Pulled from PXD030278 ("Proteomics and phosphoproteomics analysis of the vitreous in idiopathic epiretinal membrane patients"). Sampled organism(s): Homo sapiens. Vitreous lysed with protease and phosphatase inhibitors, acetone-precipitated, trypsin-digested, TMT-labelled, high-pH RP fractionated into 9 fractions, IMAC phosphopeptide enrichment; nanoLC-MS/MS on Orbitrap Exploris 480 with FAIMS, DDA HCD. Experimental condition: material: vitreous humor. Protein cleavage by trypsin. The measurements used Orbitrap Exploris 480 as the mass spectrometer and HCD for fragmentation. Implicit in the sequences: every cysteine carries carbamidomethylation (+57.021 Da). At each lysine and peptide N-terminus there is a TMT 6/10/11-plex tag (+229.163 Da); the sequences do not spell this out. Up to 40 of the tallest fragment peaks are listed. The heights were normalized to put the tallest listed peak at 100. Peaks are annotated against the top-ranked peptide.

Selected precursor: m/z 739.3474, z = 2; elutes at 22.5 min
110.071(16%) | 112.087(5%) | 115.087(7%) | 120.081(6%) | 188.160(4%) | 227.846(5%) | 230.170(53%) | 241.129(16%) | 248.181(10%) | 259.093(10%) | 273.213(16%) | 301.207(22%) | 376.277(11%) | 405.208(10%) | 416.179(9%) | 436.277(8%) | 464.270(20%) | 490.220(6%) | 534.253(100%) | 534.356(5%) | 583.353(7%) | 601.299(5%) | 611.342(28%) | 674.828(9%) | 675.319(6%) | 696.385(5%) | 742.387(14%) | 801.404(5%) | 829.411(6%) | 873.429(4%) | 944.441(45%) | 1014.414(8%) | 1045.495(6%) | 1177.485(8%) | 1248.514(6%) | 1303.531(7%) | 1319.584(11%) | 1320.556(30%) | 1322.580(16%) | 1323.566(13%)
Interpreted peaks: 534.253 y4; 1014.414 y8; 1177.485 y9 +Y; 301.207 b1 +A; 464.270 b2 +Y; 611.342 b3 +F; 742.387 b4 +M; 829.411 b5 +S; 944.441 b6 +D; 1045.495 b7 +T; 601.299 b8^2 +R; 259.093 y2-H2O; 416.179 y3-NH3; 273.213 a1; 436.277 a2; 583.353 a3; 112.087 imm. R-NH3; 120.081 imm. F; 230.170 cleaved tag
Likeliest peptide: AYFMSDTREE (high, 99%)
PTMs: only the fixed ones
Share of listed intensity explained: 65%
Cleavages seen: 8 of 9
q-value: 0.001
Order not shown by the fragments: none